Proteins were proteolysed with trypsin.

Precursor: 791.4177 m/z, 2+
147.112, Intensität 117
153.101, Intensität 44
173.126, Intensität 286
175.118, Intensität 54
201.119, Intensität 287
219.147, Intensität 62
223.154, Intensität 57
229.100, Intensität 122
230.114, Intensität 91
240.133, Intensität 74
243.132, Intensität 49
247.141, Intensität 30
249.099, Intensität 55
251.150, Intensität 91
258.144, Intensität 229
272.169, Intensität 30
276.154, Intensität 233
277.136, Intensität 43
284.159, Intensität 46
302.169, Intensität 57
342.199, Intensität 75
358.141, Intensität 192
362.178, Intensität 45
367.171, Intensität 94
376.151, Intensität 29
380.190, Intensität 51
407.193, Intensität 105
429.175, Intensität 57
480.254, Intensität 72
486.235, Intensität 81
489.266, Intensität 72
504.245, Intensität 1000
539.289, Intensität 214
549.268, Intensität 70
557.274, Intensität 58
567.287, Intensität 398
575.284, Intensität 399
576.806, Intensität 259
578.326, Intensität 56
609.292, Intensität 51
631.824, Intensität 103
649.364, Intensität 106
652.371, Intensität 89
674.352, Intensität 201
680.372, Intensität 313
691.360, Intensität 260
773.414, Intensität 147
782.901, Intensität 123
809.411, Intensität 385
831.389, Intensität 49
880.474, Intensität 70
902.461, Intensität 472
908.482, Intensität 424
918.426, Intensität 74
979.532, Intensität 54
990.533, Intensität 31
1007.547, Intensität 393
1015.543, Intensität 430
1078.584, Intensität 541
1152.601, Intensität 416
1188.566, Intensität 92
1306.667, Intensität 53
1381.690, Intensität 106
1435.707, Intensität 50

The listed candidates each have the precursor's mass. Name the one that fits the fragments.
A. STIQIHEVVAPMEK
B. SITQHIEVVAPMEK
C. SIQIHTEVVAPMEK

Answer: B (SITQHIEVVAPMEK).

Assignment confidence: very high
What each peak is:
147.112 y1
173.126 a2
201.119 b2
223.154 int HI-CO
229.100 int PM
230.114 int TQ
243.132 int IE
251.150 int HI
258.144 y2-H2O
276.154 y2
284.159 b3-H2O
302.169 b3
342.199 int IEV
358.141 int PME
362.178 int HIE-H2O
367.171 int TQH
380.190 int HIE
407.193 y3
429.175 int APME
480.254 int ITQH
486.235 y4-H2O
504.245 y4
539.289 a5
549.268 b5-H2O
557.274 y5-H2O
567.287 b5
575.284 y5
576.806 y10++
631.824 y11-H2O++
652.371 a6
674.352 y6
680.372 b6
691.360 y12++
773.414 y7
782.901 precursor-NH3++
809.411 b7
902.461 y8
908.482 b8
990.533 b9-NH3
1007.547 b9
1015.543 y9
1078.584 b10
1152.601 y10
1306.667 b12
1381.690 y12
1435.707 b13